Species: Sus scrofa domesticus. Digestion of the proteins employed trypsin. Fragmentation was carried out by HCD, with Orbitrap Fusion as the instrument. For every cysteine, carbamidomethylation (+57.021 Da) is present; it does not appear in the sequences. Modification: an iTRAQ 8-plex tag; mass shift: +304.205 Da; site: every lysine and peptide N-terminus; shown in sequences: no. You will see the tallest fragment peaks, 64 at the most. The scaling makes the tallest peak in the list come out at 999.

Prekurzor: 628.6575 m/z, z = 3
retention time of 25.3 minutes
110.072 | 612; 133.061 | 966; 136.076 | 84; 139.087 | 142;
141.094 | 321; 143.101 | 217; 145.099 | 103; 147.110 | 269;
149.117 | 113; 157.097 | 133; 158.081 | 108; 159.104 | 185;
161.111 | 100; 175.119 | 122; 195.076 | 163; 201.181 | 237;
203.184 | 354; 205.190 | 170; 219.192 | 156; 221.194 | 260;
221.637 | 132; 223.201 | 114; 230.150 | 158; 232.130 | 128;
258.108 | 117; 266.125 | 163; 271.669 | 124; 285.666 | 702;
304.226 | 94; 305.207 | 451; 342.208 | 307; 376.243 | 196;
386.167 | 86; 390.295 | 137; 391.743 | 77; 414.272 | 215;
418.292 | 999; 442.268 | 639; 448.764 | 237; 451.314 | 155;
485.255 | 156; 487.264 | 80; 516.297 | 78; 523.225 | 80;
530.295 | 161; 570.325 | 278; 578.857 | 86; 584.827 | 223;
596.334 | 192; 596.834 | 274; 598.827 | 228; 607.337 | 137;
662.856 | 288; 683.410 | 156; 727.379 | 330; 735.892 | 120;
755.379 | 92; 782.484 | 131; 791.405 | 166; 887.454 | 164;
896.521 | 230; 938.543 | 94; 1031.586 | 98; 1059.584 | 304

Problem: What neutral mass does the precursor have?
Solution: Multiplying (m/z − 1.00728) by 3 gives a neutral mass of 1882.951 Da.

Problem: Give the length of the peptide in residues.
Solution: 13 residues.

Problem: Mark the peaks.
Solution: 133.061 y1, 232.130 y2, 442.268 b1, 221.637 b1++, 570.325 b2, 285.666 b2++, 683.410 b3, 342.208 b3++, 782.484 b4, 391.743 b4++, 896.521 b5, 448.764 b5++, 1059.584 b6, 530.295 b6++, 598.827 b7++, 662.856 b8++, 727.379 b9++, 791.405 b10++, 414.272 a1, 1031.586 a6, 258.108 internal QE, 266.125 internal HQ, 386.167 internal QEQ, 523.225 internal HQEQ, 110.072 imm H, 136.076 imm Y

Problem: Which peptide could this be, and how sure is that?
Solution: HQLVNYHQEQAVN 0.99

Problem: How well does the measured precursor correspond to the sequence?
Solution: m/z calculated: 628.6604. Resulting error: -4.6 ppm.

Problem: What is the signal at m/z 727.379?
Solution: m/z 727.379 is labelled b9++, which refers to the first 9 residues (HQLVNYHQE), charge 2+.

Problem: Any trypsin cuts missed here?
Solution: None present.

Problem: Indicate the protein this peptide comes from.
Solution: Glycogen debranching enzyme (A0A8D2C351), residues 395 to 407 (other genes whose proteins hold it: 36).